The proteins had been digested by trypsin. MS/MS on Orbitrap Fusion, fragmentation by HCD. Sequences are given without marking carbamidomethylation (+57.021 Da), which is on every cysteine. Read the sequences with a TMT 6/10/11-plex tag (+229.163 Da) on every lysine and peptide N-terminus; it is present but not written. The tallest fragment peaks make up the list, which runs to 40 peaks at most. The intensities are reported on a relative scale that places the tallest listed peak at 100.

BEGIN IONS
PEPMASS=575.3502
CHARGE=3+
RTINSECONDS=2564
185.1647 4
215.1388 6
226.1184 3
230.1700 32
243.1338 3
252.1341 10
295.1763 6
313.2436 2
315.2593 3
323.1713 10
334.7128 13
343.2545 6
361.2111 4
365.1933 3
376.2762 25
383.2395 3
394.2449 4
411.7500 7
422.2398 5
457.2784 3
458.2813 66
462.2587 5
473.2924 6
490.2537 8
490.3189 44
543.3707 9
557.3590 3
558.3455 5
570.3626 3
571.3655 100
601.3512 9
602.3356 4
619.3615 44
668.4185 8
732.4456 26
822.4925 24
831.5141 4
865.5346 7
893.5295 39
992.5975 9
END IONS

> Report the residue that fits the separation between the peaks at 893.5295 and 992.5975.
Peak-to-peak difference 99.0680; matches valine (V), residue mass 99.0684.

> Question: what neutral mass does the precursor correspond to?
Neutral mass = 3 × (m/z − 1.00728) = 1723.029 Da.

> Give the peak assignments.
y(1) at 376.2762, y(2) at 490.3189, y(3) at 619.3615, y(4) at 732.4456, y(5) at 831.5141, b(1) at 343.2545, b(2) at 458.2813, b(3) at 571.3655, b(4) at 668.4185, b(6) at 822.4925, b(7) at 893.5295, b(8) at 992.5975, y(2)-NH3 at 473.2924, y(3)-H2O at 601.3512, y(3)-NH3 at 602.3356, a(1) at 315.2593, a(3) at 543.3707, a(7) at 865.5346, internal LE-CO at 215.1388, internal PGA at 226.1184, internal LE at 243.1338, internal PPG at 252.1341, internal PPGA at 323.1713, internal PPGAV at 422.2398, cleaved tag at 230.1700

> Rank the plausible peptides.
{"IDIPPGAVLENK": "very high"}

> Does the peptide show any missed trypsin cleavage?
None were missed.

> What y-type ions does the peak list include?
y1, y2, y3, y4 and y5.

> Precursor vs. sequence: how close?
The calculated m/z equals 575.3501; accordingly, the error equals +0.1 ppm.